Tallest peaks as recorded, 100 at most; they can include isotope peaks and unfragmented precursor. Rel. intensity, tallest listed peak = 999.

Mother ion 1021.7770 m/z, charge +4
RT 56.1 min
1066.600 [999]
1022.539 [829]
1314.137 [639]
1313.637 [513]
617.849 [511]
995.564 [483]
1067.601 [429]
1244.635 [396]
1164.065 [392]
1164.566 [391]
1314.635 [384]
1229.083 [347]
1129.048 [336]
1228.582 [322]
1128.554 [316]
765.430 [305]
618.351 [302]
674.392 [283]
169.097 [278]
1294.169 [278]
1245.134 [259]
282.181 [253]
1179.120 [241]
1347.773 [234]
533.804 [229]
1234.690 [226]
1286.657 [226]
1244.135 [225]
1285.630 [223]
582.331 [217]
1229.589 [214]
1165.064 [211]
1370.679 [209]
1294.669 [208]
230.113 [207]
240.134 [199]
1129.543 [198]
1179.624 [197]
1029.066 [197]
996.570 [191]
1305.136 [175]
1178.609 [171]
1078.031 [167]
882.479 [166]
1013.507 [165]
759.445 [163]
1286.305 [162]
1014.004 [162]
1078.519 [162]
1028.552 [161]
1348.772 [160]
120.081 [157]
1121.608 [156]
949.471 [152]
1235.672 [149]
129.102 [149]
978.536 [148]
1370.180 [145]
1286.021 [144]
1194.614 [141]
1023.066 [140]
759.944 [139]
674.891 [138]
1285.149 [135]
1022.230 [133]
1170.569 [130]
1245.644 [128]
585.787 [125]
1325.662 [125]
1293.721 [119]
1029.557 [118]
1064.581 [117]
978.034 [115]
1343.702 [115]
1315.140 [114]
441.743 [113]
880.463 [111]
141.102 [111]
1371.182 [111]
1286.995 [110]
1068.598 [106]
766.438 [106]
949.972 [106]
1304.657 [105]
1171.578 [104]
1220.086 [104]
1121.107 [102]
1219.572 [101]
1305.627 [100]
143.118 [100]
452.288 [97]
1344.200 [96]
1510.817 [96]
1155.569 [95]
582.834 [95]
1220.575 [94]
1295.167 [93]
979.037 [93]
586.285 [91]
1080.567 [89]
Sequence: TQPPMPNYIQSAAVVMDNATGALLAVVGGRDAEESKLNR
Estimated confidence: 60%
Measured neutral mass: 4083.079 Da
Ion assignments: 230.11 b2, 978.03 y19 2+, 978.54 y19 2+ isotope, 979.04 y19 2+ 2nd isotope, 1028.55 y20 2+, 1121.11 y22 2+, 1121.61 y22 2+ isotope, 1170.57 b10, 1171.58 b10 isotope, 1178.61 y23 2+, 1179.12 y23 2+ isotope, 1179.62 y23 2+ 2nd isotope, 1244.14 y24 2+, 1244.64 y24 2+ isotope, 1245.13 y24 2+ 2nd isotope, 1245.64 y24 2+ 3rd isotope, 1285.15 y25-NH3 2+, 1285.63 y37 3+, 1313.64 y12-H2O, 1314.64 y12-H2O isotope, 1370.18 y27-NH3 2+, 1370.68 y27-NH3 2+ isotope, 1371.18 y27-NH3 2+ 2nd isotope

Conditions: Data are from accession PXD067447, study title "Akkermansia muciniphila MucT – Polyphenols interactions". The origin of the sample is Akkermansia muciniphila ATCC BAA-835. Conditions of this sample: strain: MucT (ATCC BAA-835); material: cells; medium: basal medium; treatment: vehicle control; time: 21 h. Peptides were generated by digestion with trypsin. Acquisition details: instrument Orbitrap Exploris 480, fragmentation HCD.